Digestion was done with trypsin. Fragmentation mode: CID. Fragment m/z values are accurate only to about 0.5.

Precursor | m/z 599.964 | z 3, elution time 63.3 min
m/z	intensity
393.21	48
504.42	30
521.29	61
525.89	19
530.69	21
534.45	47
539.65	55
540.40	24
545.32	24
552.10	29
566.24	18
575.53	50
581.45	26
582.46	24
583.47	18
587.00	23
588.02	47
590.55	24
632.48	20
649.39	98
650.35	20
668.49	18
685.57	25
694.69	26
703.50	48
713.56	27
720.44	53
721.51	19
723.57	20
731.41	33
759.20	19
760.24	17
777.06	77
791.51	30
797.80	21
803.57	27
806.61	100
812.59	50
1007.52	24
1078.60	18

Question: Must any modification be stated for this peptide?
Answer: Modifications to report: none.

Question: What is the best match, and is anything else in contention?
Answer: SVEQTSVFEAAQQFAR
Estimated probability: 0.99
Competing matches: -

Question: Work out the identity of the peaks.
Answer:
806.61 y14++
649.39 y5+
777.06 b14++
521.29 y4+
539.65 b10++
720.44 y6+
812.59 b15++
575.53 b11++
703.50 b13++
393.21 y3+
534.45 y9++
731.41 b7+
791.51 y7+
504.42 b9++
803.57 b15-H2O++
1007.52 b9+
545.32 b5+
650.35 y5+ iso1
721.51 y6+ iso1
1078.60 b10+

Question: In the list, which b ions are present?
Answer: b5, b7, b9, b10, b11, b13, b14 and b15.

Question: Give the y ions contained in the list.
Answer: y3, y4, y5, y6, y7, y9 and y14.

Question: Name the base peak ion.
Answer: m/z 806.61 is labelled y14++, which refers to the last 14 residues (EQTSVFEAAQQFAR), charge 2+.

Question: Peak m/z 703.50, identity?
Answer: m/z 703.50 is assigned as b13++, that is, the first 13 residues (SVEQTSVFEAAQQ), charge 2+.